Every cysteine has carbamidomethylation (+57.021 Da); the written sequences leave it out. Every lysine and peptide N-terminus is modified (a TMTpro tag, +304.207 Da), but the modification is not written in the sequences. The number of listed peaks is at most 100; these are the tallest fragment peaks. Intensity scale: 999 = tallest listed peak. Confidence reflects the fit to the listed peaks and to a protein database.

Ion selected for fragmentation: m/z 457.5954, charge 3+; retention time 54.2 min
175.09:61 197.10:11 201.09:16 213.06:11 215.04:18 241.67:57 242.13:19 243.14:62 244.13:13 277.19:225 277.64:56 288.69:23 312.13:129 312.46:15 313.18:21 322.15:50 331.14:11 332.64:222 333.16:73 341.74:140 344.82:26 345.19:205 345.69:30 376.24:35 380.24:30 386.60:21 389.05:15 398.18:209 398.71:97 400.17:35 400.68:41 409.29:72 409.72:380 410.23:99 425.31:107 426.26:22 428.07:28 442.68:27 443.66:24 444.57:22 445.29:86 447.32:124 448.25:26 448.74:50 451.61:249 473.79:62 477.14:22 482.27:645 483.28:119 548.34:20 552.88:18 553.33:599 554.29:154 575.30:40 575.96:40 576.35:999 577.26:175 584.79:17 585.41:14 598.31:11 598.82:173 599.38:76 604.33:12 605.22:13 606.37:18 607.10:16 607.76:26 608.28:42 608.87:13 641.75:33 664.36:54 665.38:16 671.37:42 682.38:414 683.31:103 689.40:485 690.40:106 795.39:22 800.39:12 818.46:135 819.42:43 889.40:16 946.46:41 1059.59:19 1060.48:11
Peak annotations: y1 +R 175.09; y2 +H 312.13; y3 +L 425.31; y4 +G 482.27; y4^2 241.67; y5 +A 553.33; y5^2 277.19; y6 +E 682.38; y6^2 341.74; y7 +I 795.39; y7^2 398.18; b1 +A 376.24; b2 +A 447.32; b3 +E 576.35; b4 +I 689.40; b4^2 345.19; b5 +E 818.46; b5^2 409.72; b6^2 +A 445.29; b7 +G 946.46; b7^2 473.79; b8 +L 1059.59; b9^2 +H 598.82; y6-H2O 664.36; b4-H2O 671.37; y6-H2O^2 or y9^3 332.64; prec-H2O^3 451.61; y3 M+1 426.26; b2 M+1 448.25; y4 M+1 483.28; y5 M+1 554.29; b3 M+1 577.26; y6-H2O M+1 665.38; y6 M+1 683.31; b4 M+1 690.40; b5 M+1 819.42; b8 M+1 1060.48
Sequence: AAEIEAGLHR
Match confidence: 99%
Close rivals: n/a
Molecular formula: C53[13C]7H100N16[15N]2O18 | Matched intensity: 82% | Bonds covered: 9 of 9 | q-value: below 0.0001 | Organism: Streptomyces formicae | Observed mass: 1369.764 Da | Residues the ladder does not order: none

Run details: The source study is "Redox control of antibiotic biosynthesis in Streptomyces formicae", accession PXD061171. Species of origin: Streptomyces formicae. Sample details: material: whole-cell biomass; medium: SFM agar; time: 5 days growth. The digest was prepared with trypsin. Measured on Orbitrap Eclipse (CID). Fragment m/z values are accurate only to about 0.5.